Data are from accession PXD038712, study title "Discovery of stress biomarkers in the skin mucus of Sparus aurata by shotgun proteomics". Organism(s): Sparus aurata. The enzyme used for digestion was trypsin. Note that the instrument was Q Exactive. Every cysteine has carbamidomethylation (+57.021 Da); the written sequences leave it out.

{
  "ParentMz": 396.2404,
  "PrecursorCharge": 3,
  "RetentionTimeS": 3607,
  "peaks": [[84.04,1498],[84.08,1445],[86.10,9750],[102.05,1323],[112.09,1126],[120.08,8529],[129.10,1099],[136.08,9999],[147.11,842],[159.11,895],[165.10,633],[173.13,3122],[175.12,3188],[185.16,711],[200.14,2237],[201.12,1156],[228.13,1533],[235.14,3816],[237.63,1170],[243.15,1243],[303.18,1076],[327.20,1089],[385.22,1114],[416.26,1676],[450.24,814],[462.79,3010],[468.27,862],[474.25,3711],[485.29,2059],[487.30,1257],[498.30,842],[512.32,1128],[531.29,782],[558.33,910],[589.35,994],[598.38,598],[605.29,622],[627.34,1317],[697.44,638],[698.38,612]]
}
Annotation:
immonium L/I	86.10
immonium R-NH3	112.09
immonium Y	136.08
y1	175.12
internal NI-CO	200.14
internal NI	228.13
a2	235.14
y4(2+)	243.15
internal VNI	327.20
y8(2+)	462.79
y4-NH3	468.27
y4	485.29
y9(2+)	512.32
y5	598.38
y6	697.44
Call: YVNIVIPGRR (confidence 0.99)
Molecular formula: C54H91N17O13; Monoisotopic mass: 1185.6982 Da; Error: +1.0 ppm; Intensity explained: 53%; Cleavages seen: 6 of 9; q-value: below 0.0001; Order not fixed by the main ion series: N3-I4, P7-R9
Probably co-isolated: IRDLEAALQR [z=3] - y2 303.18, b3 385.22, y3 416.26, y4 487.30, b4 498.30, y5 558.33, b5 627.34, b6 698.38